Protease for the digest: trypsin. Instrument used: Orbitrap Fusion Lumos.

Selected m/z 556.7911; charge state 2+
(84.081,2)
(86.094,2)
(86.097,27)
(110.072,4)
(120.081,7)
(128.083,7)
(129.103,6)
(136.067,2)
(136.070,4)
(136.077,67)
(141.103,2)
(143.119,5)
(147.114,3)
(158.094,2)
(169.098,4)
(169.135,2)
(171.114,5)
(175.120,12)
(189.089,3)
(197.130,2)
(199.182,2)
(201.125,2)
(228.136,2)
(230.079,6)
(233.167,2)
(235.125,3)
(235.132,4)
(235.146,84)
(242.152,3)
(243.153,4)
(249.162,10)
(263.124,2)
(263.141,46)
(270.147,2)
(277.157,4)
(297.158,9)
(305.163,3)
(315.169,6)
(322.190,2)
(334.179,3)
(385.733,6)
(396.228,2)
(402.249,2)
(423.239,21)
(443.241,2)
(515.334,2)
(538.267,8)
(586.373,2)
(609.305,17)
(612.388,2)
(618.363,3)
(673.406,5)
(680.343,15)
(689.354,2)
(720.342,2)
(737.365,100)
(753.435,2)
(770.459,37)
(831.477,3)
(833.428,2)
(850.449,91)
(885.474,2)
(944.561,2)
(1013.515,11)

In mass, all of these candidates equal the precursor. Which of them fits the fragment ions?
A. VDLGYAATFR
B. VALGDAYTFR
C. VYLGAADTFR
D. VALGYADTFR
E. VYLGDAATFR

VYLGAADTFR, option C.

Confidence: near certain
Annotated peaks: y1+ 175.120, y2+ 322.190, y3+ 423.239, y4+ 538.267, y5+ 609.305, y6+ 680.343, y7+ 737.365, y8+ 850.449, y9+ 1013.515, b2+ 263.141, y1-NH3+ 158.094, y2-NH3+ 305.163, y7-NH3+ 720.342, y8-NH3+ 833.428, a2+ 235.146, int LG-CO 143.119, int LG 171.114, int LGA 242.152, int YL-CO 249.162, int YL 277.157, int YLG 334.179, immonium L/I 86.097, immonium F 120.081, immonium Y 136.077
Likely also present: GDGIPSAIINR, charge 2, m/z 556.81; its peaks: b3+ 230.079, y3+ 402.249, y4+ 515.334, y5+ 586.373, y6+ 673.406, y7+ 770.459